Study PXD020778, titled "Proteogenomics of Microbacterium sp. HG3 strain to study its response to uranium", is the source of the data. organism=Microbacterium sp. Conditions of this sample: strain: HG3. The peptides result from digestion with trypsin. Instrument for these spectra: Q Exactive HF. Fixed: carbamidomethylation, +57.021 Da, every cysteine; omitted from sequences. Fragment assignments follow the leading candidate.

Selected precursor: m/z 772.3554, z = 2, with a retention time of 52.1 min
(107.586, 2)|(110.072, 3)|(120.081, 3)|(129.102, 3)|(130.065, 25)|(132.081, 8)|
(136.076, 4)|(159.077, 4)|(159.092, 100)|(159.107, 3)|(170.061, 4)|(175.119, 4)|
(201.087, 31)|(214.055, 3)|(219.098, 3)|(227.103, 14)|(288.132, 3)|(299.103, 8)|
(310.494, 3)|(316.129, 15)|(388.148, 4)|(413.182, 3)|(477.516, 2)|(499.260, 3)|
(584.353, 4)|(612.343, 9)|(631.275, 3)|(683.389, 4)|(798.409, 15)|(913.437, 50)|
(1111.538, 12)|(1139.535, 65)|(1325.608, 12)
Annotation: 219.098 -> y2 +EA; 631.275 -> y5 +PEW; 499.260 -> b5; 612.343 -> b6 +I; 683.389 -> b7 +A; 798.409 -> b8 +D; 913.437 -> b9 +D; 1139.535 -> b11 +PE; 1325.608 -> b12 +W; 201.087 -> y2-H2O; 584.353 -> a6; 1111.538 -> a11; 159.077 -> int(AS); 227.103 -> int(PE); 288.132 -> int(EW-CO); 316.129 -> int(EW); 413.182 -> int(PEW); 159.092 -> immonium W
Sequence: RSPASIADDPEWEA (near certain)
Calculated mass: 1542.6951 Da; Mass error: +0.8 ppm; Cleavages seen: 7 of 13; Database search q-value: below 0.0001; Precursor neutral mass: 1542.696 Da; Residues the ladder does not order: R1-S5, P10-E11, E13-A14